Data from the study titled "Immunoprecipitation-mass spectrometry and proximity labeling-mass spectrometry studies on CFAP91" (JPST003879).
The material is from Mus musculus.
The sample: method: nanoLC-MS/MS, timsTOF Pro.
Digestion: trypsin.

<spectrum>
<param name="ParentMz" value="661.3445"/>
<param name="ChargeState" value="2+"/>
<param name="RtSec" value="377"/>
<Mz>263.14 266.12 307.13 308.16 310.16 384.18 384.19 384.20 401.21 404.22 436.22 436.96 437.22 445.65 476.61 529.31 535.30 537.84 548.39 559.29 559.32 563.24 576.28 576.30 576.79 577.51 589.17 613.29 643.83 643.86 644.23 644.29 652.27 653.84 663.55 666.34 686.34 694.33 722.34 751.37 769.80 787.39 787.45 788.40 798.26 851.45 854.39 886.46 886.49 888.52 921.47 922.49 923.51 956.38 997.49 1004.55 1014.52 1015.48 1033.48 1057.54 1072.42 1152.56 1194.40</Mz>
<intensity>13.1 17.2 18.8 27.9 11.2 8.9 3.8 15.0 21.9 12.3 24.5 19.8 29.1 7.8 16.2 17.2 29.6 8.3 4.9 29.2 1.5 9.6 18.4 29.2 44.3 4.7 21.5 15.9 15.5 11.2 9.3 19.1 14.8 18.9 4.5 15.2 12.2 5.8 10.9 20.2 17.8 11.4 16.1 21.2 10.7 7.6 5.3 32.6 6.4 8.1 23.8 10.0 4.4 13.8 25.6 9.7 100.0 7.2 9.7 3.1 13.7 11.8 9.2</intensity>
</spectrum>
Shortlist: {"(+57.02)-IHQVTGLDPER": "moderate", "IH(+57.02)QVTGLDPER": "very low"}
The doubt is over which residue is modified.
Protein's organism: Mus musculus
Observed mass: 1320.674 Da
Assigned peaks, taking the likeliest candidate: 310.16 b5-NH3++, 384.19 y3-NH3+, 401.21 y3+, 436.22 b3+, 535.30 b4+, 576.30 y10++, 686.34 y6+, 787.39 y7+, 886.46 y8+, 921.47 b8+, 997.49 y9-NH3+, 1014.52 y9+